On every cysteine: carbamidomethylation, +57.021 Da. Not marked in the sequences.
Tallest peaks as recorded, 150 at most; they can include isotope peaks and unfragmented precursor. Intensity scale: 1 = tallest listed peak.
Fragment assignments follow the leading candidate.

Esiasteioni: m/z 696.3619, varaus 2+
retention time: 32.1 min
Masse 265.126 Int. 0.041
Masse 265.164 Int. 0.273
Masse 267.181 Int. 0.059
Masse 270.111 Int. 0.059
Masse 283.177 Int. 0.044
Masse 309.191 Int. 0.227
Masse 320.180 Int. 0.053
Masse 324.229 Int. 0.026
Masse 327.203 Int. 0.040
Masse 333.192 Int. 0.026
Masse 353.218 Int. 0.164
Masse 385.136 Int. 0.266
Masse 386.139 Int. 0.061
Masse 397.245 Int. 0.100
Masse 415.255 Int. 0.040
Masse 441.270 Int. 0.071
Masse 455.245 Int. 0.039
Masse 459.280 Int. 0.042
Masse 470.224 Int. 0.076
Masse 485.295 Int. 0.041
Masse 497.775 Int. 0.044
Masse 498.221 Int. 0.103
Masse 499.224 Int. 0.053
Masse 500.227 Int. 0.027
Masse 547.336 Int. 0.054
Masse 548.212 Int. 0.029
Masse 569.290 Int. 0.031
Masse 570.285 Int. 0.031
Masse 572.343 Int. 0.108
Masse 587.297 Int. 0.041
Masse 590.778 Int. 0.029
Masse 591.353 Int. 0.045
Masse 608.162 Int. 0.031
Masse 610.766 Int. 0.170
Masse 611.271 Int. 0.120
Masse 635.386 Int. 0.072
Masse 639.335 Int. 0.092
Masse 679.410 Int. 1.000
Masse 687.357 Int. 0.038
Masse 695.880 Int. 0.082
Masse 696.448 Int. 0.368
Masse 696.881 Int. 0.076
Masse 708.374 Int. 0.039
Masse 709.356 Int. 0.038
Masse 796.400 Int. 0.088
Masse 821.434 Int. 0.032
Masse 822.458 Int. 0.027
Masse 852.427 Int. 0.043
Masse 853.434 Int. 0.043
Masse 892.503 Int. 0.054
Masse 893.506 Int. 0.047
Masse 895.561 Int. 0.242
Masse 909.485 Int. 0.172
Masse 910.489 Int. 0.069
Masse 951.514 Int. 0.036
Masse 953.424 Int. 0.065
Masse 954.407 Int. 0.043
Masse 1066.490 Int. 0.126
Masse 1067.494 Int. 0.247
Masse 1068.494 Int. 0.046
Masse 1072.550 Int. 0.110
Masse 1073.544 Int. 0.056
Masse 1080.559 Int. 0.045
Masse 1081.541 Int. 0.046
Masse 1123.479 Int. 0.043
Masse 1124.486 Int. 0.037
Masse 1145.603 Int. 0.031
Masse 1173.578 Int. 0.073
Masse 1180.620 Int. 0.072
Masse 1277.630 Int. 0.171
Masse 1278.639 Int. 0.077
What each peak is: 320.180 y3 +TSL; 796.400 b7; 909.485 b8 +L; 455.245 b8++; 1072.550 b9 +Y; 587.297 b10++ +T; 687.357 precursor-H2O++; 910.489 b8 iso1; 1073.544 b9 iso1
First choice: DNRPALELYTSL [very low, 35%]; alternatively DNRAPLELYTSL [very low, 10%]; alternatively anything else [low, 55%]
Precursor neutral mass: 1390.709 Da

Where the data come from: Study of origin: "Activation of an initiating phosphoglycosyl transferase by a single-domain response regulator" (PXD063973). Sample from Myxococcus xanthus DK 1622. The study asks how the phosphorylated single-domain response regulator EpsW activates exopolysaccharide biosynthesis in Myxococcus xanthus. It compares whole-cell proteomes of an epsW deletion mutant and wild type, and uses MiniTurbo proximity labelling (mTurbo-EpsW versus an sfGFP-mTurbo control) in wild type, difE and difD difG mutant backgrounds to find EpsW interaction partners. The protein sample was treated with trypsin for digestion. Acquisition details: instrument Orbitrap Exploris 480, fragmentation HCD.